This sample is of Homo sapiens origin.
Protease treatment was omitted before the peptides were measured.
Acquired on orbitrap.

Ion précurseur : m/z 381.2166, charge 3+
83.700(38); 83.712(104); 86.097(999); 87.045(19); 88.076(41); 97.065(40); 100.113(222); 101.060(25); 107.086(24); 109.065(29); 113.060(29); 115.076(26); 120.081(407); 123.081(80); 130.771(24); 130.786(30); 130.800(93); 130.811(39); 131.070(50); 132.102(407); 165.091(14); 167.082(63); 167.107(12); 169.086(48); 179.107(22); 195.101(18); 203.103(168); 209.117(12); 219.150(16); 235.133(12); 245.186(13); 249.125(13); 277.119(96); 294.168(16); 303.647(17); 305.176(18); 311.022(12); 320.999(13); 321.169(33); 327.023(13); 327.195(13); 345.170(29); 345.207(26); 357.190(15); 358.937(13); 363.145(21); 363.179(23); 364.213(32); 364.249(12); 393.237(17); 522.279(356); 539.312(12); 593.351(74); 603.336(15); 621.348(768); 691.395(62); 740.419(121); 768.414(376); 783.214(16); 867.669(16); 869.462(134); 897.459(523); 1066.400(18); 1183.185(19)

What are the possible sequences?
RHVEVFELL, secure, 99%

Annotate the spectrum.
132.102 [y1] | 245.186 [y2] | 294.168 [b2] | 393.237 [b3] | 522.279 [b4] | 621.348 [b5] | 768.414 [b6] | 897.459 [b7] | 603.336 [b5-H2O] | 593.351 [a5] | 740.419 [a6] | 869.462 [a7] | 249.125 [int(FE-CO)] | 277.119 [int(FE)] | 86.097 [L/I immonium] | 120.081 [F immonium]

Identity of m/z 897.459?
Assignment for m/z 897.459: b7, i.e. the first 7 residues (RHVEVFE), charge 1+.

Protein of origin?
Multiple PDZ domain protein (MPDZ, O75970), residues 133 to 141.